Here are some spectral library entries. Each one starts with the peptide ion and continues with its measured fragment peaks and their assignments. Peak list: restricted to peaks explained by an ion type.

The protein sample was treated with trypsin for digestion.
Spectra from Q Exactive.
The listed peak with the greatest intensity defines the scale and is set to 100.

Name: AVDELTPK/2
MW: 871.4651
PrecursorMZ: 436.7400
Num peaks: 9
129.102 52 y1-H2O
130.087 9 y1-NH3
143.118 100 a2
147.113 22 y1
171.113 21 b2
244.166 72 y2
345.212 8 y3
358.161 8 int. DEL
702.364 25 y6
Estimated probability: 0.98

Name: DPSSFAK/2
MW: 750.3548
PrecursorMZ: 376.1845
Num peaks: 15
120.081 78 imm. F
129.102 70 y1-H2O
130.086 35 y1-NH3
147.113 67 y1
185.092 82 a2
195.077 14 b2-H2O
213.087 10 b2
218.150 84 y2
282.106 11 b3-H2O
304.128 34 int. SSF-H2O
318.670 76 y6++
322.139 14 int. SSF
365.217 36 y3
452.252 15 y4
539.283 100 y5
Estimated probability: 0.99